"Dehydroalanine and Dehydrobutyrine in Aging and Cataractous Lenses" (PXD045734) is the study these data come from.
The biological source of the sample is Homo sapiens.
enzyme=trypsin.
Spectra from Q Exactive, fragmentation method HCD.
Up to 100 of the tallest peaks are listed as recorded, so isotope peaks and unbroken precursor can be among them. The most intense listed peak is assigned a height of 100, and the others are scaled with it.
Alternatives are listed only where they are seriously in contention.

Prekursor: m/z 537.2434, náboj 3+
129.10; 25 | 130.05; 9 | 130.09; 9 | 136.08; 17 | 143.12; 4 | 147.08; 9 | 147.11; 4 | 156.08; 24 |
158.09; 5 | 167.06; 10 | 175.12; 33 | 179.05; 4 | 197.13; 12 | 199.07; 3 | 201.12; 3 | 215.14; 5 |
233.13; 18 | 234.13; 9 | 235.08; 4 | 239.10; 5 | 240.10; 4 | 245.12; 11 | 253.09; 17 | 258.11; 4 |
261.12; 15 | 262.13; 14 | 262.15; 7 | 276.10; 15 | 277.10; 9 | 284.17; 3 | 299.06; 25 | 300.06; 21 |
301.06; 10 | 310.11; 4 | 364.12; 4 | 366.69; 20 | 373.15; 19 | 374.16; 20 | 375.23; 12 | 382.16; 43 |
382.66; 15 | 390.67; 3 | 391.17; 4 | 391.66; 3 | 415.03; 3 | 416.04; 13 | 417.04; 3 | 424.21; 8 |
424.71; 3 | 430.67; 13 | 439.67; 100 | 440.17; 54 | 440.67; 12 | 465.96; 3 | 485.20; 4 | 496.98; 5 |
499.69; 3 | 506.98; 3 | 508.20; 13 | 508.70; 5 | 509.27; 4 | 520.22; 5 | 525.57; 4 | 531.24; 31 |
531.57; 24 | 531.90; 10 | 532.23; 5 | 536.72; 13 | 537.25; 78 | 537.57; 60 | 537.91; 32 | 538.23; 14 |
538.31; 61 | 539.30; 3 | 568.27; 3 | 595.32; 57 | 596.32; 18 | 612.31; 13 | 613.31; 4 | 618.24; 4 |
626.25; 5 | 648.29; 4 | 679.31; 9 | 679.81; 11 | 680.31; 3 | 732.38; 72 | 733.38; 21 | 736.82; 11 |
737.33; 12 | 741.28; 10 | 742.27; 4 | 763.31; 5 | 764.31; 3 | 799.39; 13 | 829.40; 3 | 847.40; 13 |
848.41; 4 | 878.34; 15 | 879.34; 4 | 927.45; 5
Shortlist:
* HN[Ammonia-loss]ERQDDHGYISR (likely)
Marked peaks: 175.12: y1; 262.15: y2; 375.23: y3; 595.32: y5; 732.38: y6; 366.69: y6++; 847.40: y7; 424.21: y7++; 736.82: y12++; 235.08: b2; 364.12: b3; 520.22: b4; 763.31: b6; 382.16: b6++; 878.34: b7; 439.67: b7++; 508.20: b8++; 618.24: b10++; 158.09: y1-NH3; 245.12: y2-NH3; 829.40: y7-H2O; 679.31: y11-H2O++; 679.81: y11-NH3++; 373.15: b6-H2O++; 430.67: b7-H2O++; 499.69: b8-NH3++; 531.24: p-H2O+++; 201.12: int. IS; 253.09: int. DH; 310.11: int. DHG; 136.08: imm Y; 382.66: b6++ iso1; 424.71: y7++ iso1; 531.57: p-H2O+++ iso1; 531.90: p-H2O+++ iso2; 532.23: p-H2O+++ iso3; 596.32: y5 iso1; 733.38: y6 iso1; 737.33: y12++ iso1; 848.41: y7 iso1; 879.34: b7 iso1